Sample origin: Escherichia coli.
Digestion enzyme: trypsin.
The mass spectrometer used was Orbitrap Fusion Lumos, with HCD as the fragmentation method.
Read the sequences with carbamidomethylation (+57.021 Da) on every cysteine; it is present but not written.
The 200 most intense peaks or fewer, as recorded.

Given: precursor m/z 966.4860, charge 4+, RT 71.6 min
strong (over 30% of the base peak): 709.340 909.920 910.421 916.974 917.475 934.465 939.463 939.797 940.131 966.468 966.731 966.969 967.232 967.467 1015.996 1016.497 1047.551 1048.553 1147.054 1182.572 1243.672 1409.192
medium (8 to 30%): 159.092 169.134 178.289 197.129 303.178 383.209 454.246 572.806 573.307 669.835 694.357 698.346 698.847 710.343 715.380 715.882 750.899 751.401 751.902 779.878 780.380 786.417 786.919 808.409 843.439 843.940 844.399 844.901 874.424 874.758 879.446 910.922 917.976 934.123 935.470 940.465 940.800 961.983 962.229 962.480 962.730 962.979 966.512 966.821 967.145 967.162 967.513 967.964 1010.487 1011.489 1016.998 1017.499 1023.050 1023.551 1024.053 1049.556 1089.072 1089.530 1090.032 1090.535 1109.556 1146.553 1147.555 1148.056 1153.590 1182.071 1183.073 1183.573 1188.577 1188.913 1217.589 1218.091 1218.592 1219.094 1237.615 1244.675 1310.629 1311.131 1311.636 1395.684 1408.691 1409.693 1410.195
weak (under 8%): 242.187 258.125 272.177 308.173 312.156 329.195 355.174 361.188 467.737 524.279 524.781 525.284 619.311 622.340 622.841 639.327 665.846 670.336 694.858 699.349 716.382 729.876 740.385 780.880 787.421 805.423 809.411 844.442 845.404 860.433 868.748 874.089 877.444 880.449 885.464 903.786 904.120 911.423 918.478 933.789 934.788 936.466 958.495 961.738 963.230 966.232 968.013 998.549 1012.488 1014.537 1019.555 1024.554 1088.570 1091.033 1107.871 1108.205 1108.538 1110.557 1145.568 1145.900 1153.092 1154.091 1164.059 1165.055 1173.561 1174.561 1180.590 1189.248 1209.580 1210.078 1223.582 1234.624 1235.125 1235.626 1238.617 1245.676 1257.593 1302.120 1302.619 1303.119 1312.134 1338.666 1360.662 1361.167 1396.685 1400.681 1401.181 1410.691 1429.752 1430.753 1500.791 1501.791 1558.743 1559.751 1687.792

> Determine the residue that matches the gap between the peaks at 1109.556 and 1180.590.
The separation is 71.034, consistent with alanine (A) at residue mass 71.037.

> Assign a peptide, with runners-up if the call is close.
AVHPLTGEEIPVWAANFVLMEYGTGAVMAVPGHDQR [0.99]

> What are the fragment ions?
  159.092 imm(W)
  169.134 PV-CO internal
  197.129 PV internal
  258.125 WA internal
  303.178 y2+
  308.173 b3+
  355.174 y6++
  361.188 NFV internal
  383.209 PVW internal
  454.246 PVWA internal
  467.737 b9++
  524.279 b10++
  524.781 b10++ isotope
  525.284 PVWAA internal
  572.806 b11++
  573.307 b11++ isotope
  619.311 y12++
  622.340 b12++
  622.841 b12++ isotope
  639.327 PVWAAN internal
  669.835 y13++
  670.336 y13++ isotope
  698.346 y14++
  698.847 y14++ isotope
  699.349 y14++ 2nd isotope
  709.340 y6+
  710.343 y6+ isotope
  715.380 b13++
  715.882 b13++ isotope
  716.382 b13++ 2nd isotope
  750.899 b14++
  751.401 b14++ isotope
  751.902 b14++ 2nd isotope
  779.878 y15++
  780.380 y15++ isotope
  780.880 y15++ 2nd isotope
  786.417 b15++
  786.919 b15++ isotope
  787.421 b15++ 2nd isotope
  805.423 b8+
  808.409 y7+
  809.411 y7+ isotope
  843.439 b16++
  843.940 b16++ isotope
  844.399 y16++
  844.442 b16++ 2nd isotope
  844.901 y16++ isotope
  845.404 y16++ 2nd isotope
  874.089 y24+++
  874.424 y24+++ isotope
  874.758 y24+++ 2nd isotope
  879.446 y8+
  880.449 y8+ isotope
  909.920 y17++
  910.421 y17++ isotope
  910.922 y17++ 2nd isotope
  911.423 y17++ 3rd isotope
  916.974 b17++
  917.475 b17++ isotope
  917.976 b17++ 2nd isotope
  918.478 b17++ 3rd isotope
  934.465 b9+
  935.470 b9+ isotope
  936.466 b9+ 2nd isotope
  939.463 y26+++
  939.797 y26+++ isotope
  940.131 y26+++ 2nd isotope
  940.465 y26+++ 3rd isotope
  961.983 prec-H2O++++
  962.229 prec-NH3++++
  962.480 prec-NH3++++ isotope
  962.730 prec-NH3++++ 2nd isotope
  962.979 prec-NH3++++ 3rd isotope
  1010.487 y9+
  1011.489 y9+ isotope
  1012.488 y9+ 2nd isotope
  1014.537 b19-NH3++
  1015.996 y19++
  1016.497 y19++ isotope
  1016.998 y19++ 2nd isotope
  1017.499 y19++ 3rd isotope
  1019.555 a10+
  1023.050 b19++
  1023.551 b19++ isotope
  1024.053 b19++ 2nd isotope
  1024.554 b19++ 3rd isotope
  1047.551 b10+
  1048.553 b10+ isotope
  1049.556 b10+ 2nd isotope
  1088.570 b20++
  1089.072 b20++ isotope
  1089.530 y20++
  1090.032 y20++ isotope
  1090.535 y20++ 2nd isotope
  1091.033 y20++ 3rd isotope
  1109.556 y10+
  1110.557 y10+ isotope
  1146.553 y21++
  1147.054 y21++ isotope
  1147.555 y21++ 2nd isotope
  1148.056 y21++ 3rd isotope
  1153.092 b21++
  1153.590 b21++ isotope
  1154.091 b21++ 2nd isotope
  1173.561 y22-NH3++
  1180.590 y11+
  1182.071 y22++
  1182.572 y22++ isotope
  1183.073 y22++ 2nd isotope
  1183.573 y22++ 3rd isotope
  1217.589 y23++
  1218.091 y23++ isotope
  1218.592 y23++ 2nd isotope
  1219.094 y23++ 3rd isotope
  1234.624 b22++
  1235.125 b22++ isotope
  1235.626 b22++ 2nd isotope
  1237.615 y12+
  1238.617 y12+ isotope
  1243.672 b12+
  1244.675 b12+ isotope
  1245.676 b12+ 2nd isotope
  1302.120 y24-NH3++
  1302.619 y24-NH3++ isotope
  1303.119 y24-NH3++ 2nd isotope
  1310.629 y24++
  1311.131 y24++ isotope
  1311.636 y24++ 2nd isotope
  1312.134 y24++ 3rd isotope
  1338.666 y13+
  1395.684 y14+
  1396.685 y14+ isotope
  1408.691 y26++
  1409.192 y26++ isotope
  1409.693 y26++ 2nd isotope
  1410.195 y26++ 3rd isotope
  1429.752 b13+
  1430.753 b13+ isotope
  1500.791 b14+
  1501.791 b14+ isotope
  1558.743 y15+
  1559.751 y15+ isotope
  1687.792 y16+